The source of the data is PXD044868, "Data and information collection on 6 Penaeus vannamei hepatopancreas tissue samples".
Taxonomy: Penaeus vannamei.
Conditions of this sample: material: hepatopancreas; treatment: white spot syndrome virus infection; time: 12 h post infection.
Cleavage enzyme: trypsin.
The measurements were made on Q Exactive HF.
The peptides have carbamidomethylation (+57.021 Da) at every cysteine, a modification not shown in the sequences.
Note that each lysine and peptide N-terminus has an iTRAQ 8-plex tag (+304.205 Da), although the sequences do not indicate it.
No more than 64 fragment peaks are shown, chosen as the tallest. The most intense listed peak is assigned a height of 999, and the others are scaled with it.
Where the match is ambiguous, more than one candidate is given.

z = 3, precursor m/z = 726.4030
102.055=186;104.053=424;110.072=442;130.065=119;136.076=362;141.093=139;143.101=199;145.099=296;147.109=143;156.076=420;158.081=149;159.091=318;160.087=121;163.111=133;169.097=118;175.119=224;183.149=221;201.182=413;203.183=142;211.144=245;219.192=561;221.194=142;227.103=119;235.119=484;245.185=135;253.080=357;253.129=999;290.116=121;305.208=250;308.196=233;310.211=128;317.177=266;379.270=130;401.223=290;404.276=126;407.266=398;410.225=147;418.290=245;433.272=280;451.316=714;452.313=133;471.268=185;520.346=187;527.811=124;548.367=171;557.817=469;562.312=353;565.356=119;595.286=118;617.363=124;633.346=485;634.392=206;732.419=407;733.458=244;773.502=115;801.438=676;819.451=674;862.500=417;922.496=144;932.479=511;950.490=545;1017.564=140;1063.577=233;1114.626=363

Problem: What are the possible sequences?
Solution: QEAVSMIPPLVLNVEPH, 0.99

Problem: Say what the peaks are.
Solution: 253.129 (y2), 801.438 (b5-18), 819.451 (b5), 950.490 (b6), 932.479 (b6-18), 633.346 (b3), 235.119 (y2-18), 557.817 (y10(2+)), 110.072 (imm(H)), 104.053 (imm(M)), 156.076 (y1), 732.419 (b4), 407.266 (internal PPLV), 1114.626 (y10), 562.312 (b2), 433.272 (b1), 211.144 (internal IP), 308.196 (internal IPP), 1063.577 (b7), 183.149 (internal IP-28), 634.392 (internal PPLVLN), 520.346 (internal PPLVL), 102.055 (imm(E)), 922.496 (a6), 1017.564 (y9), 310.211 (internal PLV), 227.103 (internal EP), 595.286 (y5)

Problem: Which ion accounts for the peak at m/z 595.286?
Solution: That peak, m/z 595.286, is y5: the last 5 residues (NVEPH), charge 1+.

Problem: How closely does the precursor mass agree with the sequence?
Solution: The error is +0.1 ppm relative to the theoretical m/z of 726.4029.

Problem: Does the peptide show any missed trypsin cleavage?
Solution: No missed sites.

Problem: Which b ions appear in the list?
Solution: b1, b2, b3, b4, b5, b6 and b7.